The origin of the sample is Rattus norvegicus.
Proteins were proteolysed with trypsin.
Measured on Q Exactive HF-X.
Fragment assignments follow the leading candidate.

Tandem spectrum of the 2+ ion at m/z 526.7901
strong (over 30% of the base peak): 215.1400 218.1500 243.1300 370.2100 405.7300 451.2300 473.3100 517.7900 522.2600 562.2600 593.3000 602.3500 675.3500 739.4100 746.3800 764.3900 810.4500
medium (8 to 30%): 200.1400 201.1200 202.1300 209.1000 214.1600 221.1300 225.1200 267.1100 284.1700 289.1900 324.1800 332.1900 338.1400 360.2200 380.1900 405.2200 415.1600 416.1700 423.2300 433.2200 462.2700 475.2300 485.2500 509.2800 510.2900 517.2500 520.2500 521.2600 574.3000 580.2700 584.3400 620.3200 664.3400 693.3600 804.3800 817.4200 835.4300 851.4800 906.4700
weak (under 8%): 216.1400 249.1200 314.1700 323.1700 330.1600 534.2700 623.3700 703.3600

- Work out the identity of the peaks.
  218.1500 (y2) | 289.1900 (y3) | 360.2200 (y4) | 473.3100 (y5) | 602.3500 (y6) | 739.4100 (y7) | 370.2100 (y7(2+)) | 810.4500 (y8) | 405.7300 (y8(2+)) | 462.2700 (y9(2+)) | 243.1300 (b2) | 314.1700 (b3) | 451.2300 (b4) | 580.2700 (b5) | 693.3600 (b6) | 764.3900 (b7) | 835.4300 (b8) | 906.4700 (b9) | 200.1400 (y2-H2O) | 201.1200 (y2-NH3) | 584.3400 (y6-H2O) | 225.1200 (b2-H2O) | 433.2200 (b4-H2O) | 562.2600 (b5-H2O) | 675.3500 (b6-H2O) | 746.3800 (b7-H2O) | 817.4200 (b8-H2O) | 215.1400 (a2) | 517.7900 (p-H2O(2+)) | 267.1100 (internal-HE) | 380.1900 (internal-HEL)

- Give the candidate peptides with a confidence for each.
  ELAHELAAAK [confident]

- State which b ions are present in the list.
  b2, b3, b4, b5, b6, b7, b8 and b9.

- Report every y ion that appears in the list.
  y2, y3, y4, y5, y6, y7, y8 and y9.

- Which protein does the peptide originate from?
  Peroxisomal membrane protein PEX14 (Pex14, Q642G4), residues 186 to 195.